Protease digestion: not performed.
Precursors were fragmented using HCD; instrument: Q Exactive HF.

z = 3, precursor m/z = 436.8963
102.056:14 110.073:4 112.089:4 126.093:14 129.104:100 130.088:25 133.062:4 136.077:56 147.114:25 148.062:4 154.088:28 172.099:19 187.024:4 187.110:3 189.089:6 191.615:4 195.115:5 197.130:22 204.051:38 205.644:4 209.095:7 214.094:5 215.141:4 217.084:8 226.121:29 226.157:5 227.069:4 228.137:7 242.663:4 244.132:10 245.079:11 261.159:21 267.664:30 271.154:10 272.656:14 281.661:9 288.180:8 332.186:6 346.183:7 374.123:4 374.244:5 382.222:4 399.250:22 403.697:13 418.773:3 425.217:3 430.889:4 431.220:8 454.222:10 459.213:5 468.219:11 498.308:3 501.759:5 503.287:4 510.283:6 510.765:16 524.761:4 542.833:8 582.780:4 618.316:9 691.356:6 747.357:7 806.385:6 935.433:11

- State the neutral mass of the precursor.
  Take the m/z, subtract 1.00728, multiply what remains by 3, and you get 1307.667 Da.

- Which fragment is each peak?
  Imm-E 102.056
Imm-R-NH3 112.089
y1-H2O 129.104
y1-NH3 130.088
y1 147.114
b3-NH3^2+ 191.615
ED-CO internal 217.084
ED-H2O internal 227.069
IN internal 228.137
y2-NH3 244.132
ED internal 245.079
y2 261.159
b2 271.154
b4-H2O^2+ 272.656
b4^2+ 281.661
b5^2+ 346.183
EDE internal 374.123
y3 374.244
b3-NH3 382.222
b3 399.250
b6^2+ 403.697
prec-H2O^3+ 430.889
prec-NH3^3+ 431.220
b7-H2O^2+ 459.213
b7^2+ 468.219
y4 503.287
b8^2+ 524.761
y5 618.316
b5 691.356
y6 747.357
b6 806.385
b7 935.433

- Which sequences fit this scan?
  1) RNKYEDEINK - 99%

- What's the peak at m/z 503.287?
  Ion: y4. m/z: 503.287. Corresponds to the last 4 residues (EINK), charge 1+.

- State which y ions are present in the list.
  y1, y2, y3, y4, y5 and y6.

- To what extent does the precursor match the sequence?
  The computed m/z is 436.8896; the error is therefore +15.3 ppm.

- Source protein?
  Keratin, type II cytoskeletal 1 (KRT1, P04264), residues 267 to 276.